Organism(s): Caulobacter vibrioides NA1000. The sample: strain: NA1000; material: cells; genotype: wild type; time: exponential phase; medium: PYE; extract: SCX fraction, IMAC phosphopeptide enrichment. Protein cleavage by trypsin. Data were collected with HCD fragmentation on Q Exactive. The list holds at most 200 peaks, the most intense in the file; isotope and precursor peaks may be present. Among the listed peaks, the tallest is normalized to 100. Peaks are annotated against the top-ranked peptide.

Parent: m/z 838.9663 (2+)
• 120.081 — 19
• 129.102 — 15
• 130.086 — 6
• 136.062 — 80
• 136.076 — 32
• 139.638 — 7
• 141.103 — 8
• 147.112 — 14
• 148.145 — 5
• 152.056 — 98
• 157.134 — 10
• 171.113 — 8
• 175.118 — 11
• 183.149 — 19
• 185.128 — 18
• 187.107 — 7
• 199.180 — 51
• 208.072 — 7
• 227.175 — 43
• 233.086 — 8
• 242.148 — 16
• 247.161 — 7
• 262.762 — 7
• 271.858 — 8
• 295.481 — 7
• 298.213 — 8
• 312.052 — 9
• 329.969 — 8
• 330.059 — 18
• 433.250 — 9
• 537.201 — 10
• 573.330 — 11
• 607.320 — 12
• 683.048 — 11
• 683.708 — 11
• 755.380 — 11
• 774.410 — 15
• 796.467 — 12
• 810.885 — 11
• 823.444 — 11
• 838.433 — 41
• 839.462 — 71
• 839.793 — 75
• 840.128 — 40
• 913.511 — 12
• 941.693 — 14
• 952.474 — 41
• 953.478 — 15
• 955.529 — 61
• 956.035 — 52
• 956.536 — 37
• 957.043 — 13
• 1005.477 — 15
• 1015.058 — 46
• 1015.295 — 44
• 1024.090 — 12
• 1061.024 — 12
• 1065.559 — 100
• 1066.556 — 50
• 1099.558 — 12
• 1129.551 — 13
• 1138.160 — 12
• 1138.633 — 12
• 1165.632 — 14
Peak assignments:
- 1065.559: y9
- 199.180: a2
- 1066.556: y9+i
- 227.175: b2
- 952.474: y8
- 136.076: imm(Y)
- 953.478: y8+i
- 573.330: y5
- 823.444: y7
- 298.213: b3
- 171.113: y2-H2O
Peptide call: LLANTVIESYRIDVA, 90%
Modified residues: none | Precursor error: +2.1 ppm | Bonds covered: 6 of 14 | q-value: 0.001 | Measured neutral mass: 1675.918 Da | Residues the ladder does not order: N4-V6, S9-Y10, R11-A15